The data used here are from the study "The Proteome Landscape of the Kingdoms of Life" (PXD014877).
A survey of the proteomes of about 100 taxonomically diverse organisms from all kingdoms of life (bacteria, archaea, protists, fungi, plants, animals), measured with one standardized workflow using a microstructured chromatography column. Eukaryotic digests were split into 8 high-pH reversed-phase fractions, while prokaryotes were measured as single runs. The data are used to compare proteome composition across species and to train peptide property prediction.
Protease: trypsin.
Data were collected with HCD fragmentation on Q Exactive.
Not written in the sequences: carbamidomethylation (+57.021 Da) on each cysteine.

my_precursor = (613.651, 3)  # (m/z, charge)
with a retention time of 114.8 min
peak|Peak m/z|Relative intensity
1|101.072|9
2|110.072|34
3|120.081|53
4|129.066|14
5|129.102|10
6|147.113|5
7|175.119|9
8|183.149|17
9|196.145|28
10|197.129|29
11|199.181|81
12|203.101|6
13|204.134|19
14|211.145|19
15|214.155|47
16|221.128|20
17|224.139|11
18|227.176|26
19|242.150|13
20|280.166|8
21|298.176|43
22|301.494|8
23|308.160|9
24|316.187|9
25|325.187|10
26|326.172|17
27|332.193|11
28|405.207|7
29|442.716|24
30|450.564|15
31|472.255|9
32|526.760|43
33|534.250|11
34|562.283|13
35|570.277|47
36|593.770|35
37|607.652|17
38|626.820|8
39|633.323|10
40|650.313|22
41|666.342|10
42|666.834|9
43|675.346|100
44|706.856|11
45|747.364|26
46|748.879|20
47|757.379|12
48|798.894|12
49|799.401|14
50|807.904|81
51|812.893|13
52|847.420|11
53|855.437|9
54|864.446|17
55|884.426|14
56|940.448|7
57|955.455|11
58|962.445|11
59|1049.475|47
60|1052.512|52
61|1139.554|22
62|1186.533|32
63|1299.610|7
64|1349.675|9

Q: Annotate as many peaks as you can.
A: 175.119 = y1+ +R, 405.207 = y3+ +TE, 534.250 = y4+ +E, 633.323 = y5+ +V, 747.364 = y6+ +N, 884.426 = y7+ +H, 442.716 = y7++, 955.455 = y8+ +A, 1052.512 = y9+ +P, 526.760 = y9++, 1139.554 = y10+ +S, 570.277 = y10++, 626.820 = y11++ +L, 1349.675 = y12+ +P, 675.346 = y12++, 748.879 = y13++ +F, 799.401 = y14++ +T, 242.150 = b2+ +QI, 308.160 = y5-H2O++, 666.342 = y12-H2O++, 666.834 = y12-NH3++, 847.420 = y15-NH3++, 224.139 = b2-H2O+, 325.187 = b3-H2O+, 326.172 = b3-NH3+, 472.255 = b4-H2O+, 101.072 = a1+, 214.155 = a2+, 607.652 = prec-H2O+++, 183.149 = internal-PL-CO, 211.145 = internal-PL, 280.166 = internal-PLS-H2O, 298.176 = internal-PLS, 110.072 = imm(H), 120.081 = imm(F)

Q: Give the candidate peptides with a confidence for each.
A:
1. QITFPLSPAHNVETER | near certain
Looks chimeric with: LLTTILHSDGDLTEQGK/3 at m/z 614.33, with 147.113 = y1+, 204.134 = y2+, 227.176 = b2+, 332.193 = y3+, 562.283 = y5+, 962.445 = y9+, 1049.475 = y10+, 1186.533 = y11+